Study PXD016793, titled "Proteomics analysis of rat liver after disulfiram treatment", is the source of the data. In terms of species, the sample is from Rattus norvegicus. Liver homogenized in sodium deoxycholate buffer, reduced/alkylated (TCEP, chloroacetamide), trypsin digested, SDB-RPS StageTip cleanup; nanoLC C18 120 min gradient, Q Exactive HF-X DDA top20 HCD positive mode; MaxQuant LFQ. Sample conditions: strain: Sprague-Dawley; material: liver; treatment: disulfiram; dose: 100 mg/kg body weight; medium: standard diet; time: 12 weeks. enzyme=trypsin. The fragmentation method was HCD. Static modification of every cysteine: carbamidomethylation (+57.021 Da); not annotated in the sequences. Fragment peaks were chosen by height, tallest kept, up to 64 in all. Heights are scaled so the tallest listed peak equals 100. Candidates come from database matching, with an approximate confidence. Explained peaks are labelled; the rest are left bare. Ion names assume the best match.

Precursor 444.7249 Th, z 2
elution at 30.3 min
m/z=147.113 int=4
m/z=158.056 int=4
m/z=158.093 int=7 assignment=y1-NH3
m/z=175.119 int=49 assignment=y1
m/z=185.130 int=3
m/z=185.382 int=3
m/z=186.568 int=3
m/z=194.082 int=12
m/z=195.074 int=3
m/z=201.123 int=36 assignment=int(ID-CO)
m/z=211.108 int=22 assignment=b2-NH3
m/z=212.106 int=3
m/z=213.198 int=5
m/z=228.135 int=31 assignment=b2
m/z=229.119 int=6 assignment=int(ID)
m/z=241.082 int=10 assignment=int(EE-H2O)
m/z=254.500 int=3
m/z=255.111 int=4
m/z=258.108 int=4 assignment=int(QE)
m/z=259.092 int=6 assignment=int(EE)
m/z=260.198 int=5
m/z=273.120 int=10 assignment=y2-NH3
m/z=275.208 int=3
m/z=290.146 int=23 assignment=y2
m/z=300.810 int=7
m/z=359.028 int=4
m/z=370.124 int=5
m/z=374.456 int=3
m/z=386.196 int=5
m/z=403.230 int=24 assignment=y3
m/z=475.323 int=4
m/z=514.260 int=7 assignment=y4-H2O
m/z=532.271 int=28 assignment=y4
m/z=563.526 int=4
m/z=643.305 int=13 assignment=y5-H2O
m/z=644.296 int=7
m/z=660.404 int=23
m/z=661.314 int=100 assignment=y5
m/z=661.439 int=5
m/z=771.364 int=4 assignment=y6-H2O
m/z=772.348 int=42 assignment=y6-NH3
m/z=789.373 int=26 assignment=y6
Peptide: VQEEIDR (85%); else VQEELDR (15%)
The sequence fits with Ile and with Leu.
Mods: none
Molecular formula: C36H61N11O15
Calculated mass: 887.4349 Da
Error: +0.4 ppm
Cleavages seen: 6 of 6
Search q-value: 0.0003
Precursor neutral mass: 887.435 Da
Residues whose order the peaks leave open: none